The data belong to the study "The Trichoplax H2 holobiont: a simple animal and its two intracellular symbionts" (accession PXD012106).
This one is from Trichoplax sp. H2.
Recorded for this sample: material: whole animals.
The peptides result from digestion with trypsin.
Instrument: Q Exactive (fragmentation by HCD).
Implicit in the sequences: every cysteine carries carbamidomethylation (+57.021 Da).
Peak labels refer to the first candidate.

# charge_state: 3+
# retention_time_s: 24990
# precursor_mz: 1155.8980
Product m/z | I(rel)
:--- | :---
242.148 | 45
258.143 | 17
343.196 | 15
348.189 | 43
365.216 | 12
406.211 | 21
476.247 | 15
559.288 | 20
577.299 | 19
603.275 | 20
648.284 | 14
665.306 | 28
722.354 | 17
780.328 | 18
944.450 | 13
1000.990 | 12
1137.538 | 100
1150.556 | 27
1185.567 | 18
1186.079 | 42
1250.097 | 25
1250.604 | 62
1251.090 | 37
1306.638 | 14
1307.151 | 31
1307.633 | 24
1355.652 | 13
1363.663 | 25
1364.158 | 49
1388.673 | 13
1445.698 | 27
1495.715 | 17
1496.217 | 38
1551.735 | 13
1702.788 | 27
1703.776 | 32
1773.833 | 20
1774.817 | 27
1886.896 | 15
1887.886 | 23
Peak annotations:
- y3 +MQK, 406.21
- y5 +QM, 665.31
- y6 +D, 780.33
- y9 +PLF, 1137.54
- y10 +L, 1250.60
- y14, 1702.79
- y15 +A, 1773.83
- y16 +L, 1886.90
- y21++, 1185.57
- y22++ +E, 1250.10
- y23++ +L, 1306.64
- y24++ +N, 1363.66
- y26++ +TY, 1495.72
- b3 +SFL, 348.19
- b4 +Q, 476.25
- b5 +T, 577.30
- y2-NH3, 258.14
- y5-NH3, 648.28
- b5-H2O, 559.29
- b6-H2O, 722.35
- internal LQ, 242.15
- internal LQT, 343.20
- y23++ 13C, 1307.15
- y24++ 13C, 1364.16
- y26++ 13C, 1496.22
- y16 13C, 1887.89
Putative peptide: SFLQTYNLEANNAILAGEEHLPLFDQMMQK [75%]; alternatively another sequence or form [25%]